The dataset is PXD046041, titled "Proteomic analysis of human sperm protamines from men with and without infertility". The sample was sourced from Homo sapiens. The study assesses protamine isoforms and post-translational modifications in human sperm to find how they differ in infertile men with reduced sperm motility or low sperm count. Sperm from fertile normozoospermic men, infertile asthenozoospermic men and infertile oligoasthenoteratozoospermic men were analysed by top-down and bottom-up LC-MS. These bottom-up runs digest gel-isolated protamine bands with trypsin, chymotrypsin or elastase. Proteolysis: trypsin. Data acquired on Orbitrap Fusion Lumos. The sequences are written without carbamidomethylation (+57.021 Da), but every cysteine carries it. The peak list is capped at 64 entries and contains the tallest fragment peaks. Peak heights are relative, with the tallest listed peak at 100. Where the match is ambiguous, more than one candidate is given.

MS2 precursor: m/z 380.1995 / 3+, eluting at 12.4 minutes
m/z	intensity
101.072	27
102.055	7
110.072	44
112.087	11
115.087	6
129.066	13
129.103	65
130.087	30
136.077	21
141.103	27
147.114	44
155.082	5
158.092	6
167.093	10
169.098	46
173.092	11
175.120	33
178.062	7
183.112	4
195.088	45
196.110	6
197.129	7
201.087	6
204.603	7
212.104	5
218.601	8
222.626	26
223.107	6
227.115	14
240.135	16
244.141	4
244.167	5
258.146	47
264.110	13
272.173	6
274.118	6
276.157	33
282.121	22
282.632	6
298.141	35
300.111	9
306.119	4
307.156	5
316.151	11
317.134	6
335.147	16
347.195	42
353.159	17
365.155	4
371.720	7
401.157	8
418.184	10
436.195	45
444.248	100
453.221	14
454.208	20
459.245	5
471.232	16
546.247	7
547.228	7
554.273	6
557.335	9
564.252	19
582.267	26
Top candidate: GHSATQLPAEK
Est. probability: 99%
Could also be: none close
Chemical formula: C48H79N15O17
Theoretical neutral mass: 1137.5778 Da
Matched intensity: 74%
Cleavages seen: 9 of 10
Protein: Testis-specific H1 histone (H1-7, Q75WM6)
Precursor neutral mass: 1137.577 Da
Labelled peaks:
- 444.248: y4
- 129.103: y1-H2O
- 258.146: y2-H2O
- 169.098: int(PA)
- 195.088: b2
- 436.195: b5-H2O
- 147.114: y1
- 110.072: H immonium
- 347.195: y3
- 298.141: int(PAE)
- 276.157: y2
- 130.087: y1-NH3
- 101.072: Q immonium
- 141.103: int(PA-CO)
- 222.626: y4 2+
- 582.267: b6
- 282.121: b3
- 454.208: b5
- 564.252: b6-H2O
- 353.159: b4
- 335.147: b4-H2O
- 264.110: b3-H2O
- 173.092: int(AT)
- 167.093: a2
- 557.335: y5
- 218.601: b5-H2O 2+
- 102.055: E immonium
- 282.632: b6-H2O 2+
- 554.273: a6
- 201.087: int(AE)
- 155.082: int(AT-H2O)